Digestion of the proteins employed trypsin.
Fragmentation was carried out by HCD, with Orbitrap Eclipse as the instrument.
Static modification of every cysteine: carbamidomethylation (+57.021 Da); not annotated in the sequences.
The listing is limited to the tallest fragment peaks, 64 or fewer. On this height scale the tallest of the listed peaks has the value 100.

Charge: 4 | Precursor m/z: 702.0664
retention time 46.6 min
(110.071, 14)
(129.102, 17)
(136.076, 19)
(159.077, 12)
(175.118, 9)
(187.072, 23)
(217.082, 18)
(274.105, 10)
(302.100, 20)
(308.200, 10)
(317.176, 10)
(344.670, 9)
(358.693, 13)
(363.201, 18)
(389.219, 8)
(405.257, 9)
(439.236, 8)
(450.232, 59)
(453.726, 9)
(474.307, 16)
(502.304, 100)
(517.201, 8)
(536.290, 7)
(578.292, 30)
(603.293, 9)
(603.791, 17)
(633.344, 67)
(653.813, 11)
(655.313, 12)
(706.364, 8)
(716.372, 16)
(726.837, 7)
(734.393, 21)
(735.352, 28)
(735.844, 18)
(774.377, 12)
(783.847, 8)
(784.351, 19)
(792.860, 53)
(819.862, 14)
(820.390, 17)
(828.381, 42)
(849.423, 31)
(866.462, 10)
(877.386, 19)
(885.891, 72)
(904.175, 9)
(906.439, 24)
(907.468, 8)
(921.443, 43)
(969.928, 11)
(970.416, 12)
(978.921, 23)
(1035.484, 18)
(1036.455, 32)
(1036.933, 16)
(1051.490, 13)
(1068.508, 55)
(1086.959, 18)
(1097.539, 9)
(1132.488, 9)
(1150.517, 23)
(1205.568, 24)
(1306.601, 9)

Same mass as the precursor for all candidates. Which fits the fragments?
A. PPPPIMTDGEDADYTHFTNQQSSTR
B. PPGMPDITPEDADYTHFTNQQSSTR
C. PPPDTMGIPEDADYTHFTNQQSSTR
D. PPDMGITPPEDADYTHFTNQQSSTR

A - PPPPIMTDGEDADYTHFTNQQSSTR.

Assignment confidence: 0.99
Fragment matches: y1+ at 175.118, y3+ at 363.201, y4+ at 450.232, y5+ at 578.292, y7+ at 820.390, y8+ at 921.443, y9+ at 1068.508, y10+ at 1205.568, y10++ at 603.293, y11+ at 1306.601, y11++ at 653.813, y12++ at 735.352, y13++ at 792.860, y14++ at 828.381, y15++ at 885.891, y17++ at 978.921, y19++ at 1086.959, b4+ at 389.219, b5+ at 502.304, b6+ at 633.344, b7+ at 734.393, b8+ at 849.423, b9+ at 906.439, b10+ at 1035.484, b11+ at 1150.517, y6-H2O++ at 344.670, y9-NH3+ at 1051.490, y12-NH3++ at 726.837, y13-H2O++ at 783.847, y13-NH3++ at 784.351, y14-NH3++ at 819.862, y15-NH3++ at 877.386, y17-H2O++ at 969.928, y17-NH3++ at 970.416, b7-H2O+ at 716.372, b11-H2O+ at 1132.488, a5+ at 474.307, int(GE-CO) at 159.077, int(GE) at 187.072, int(TD) at 217.082, int(TDG) at 274.105, int(DGE) at 302.100, int(PPI) at 308.200, int(PPIM) at 439.236, int(PPPIM) at 536.290, int(PPIMTD) at 655.313, Imm-H at 110.071, Imm-Y at 136.076